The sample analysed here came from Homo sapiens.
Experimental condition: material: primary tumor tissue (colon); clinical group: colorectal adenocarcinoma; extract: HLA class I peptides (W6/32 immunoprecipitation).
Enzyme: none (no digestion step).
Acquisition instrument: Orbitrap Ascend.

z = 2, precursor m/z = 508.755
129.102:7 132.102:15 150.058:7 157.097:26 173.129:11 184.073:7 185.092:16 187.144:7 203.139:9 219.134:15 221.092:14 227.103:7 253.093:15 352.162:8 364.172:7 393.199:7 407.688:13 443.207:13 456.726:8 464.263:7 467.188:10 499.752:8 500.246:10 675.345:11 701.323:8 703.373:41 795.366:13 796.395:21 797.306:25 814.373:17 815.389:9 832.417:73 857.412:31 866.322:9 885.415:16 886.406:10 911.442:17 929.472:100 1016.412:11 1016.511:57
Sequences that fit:
1. SPETRENAL: 99%
Molecular formula: C41H69N13O17
Calculated monoisotopic mass: 1015.4934 Da
Share of listed intensity explained: 57%
Neutral mass: 1015.495 Da
Explained peaks: 929.472 y8; 832.417 y7; 703.373 y6; 857.412 a8; 157.097 a2; 814.373 b7; 885.415 b8; 185.092 b2; 132.102 y1; 407.688 b7²⁺; 443.207 b8²⁺; 500.246 precursor-NH3²⁺; 815.389 y7-NH3; 203.139 y2; 456.726 y8-NH3²⁺; 499.752 precursor-H2O²⁺; 227.103 internal PE